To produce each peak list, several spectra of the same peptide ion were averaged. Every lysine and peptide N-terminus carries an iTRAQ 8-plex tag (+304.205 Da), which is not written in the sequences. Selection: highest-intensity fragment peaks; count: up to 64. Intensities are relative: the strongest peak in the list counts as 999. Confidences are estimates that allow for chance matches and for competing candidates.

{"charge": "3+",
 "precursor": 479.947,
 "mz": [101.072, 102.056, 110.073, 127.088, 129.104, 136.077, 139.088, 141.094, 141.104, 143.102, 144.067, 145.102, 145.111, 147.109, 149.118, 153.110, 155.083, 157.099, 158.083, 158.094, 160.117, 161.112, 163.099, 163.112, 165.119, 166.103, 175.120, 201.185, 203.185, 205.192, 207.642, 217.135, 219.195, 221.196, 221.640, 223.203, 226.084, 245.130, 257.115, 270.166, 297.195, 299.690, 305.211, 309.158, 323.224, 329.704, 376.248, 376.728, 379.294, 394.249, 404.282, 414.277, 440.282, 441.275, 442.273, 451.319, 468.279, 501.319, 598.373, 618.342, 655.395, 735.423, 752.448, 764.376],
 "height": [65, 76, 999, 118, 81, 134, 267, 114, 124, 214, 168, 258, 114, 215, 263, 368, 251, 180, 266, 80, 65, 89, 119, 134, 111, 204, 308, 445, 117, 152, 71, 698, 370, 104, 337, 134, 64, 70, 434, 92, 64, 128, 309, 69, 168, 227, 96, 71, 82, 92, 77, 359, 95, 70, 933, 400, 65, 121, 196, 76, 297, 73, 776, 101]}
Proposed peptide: HPFPGPGLGVR
Certainty: 99%
Modifications: only the fixed ones
Formula: C60[13C]7H104N19[15N]O15
Bonds covered: 7 of 10
Protein: GMP synthase [glutamine-hydrolyzing] (guaA, P04079)
Order not shown by the fragments: G7-V10
Fragment ions: 110.073 imm H | 442.273 b1 | 752.448 y8 | 414.277 a1 | 221.640 b1^2+ | 305.211 whole tag | 175.120 y1 | 655.395 y7 | 598.373 y6 | 299.690 y6^2+ | 501.319 y5 | 270.166 b2^2+ | 158.094 y1-NH3 | 735.423 y8-NH3 | 376.728 y8^2+ | 309.158 internal PGPG

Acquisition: The sample originates from Escherichia coli. Fragment ions were generated by HCD.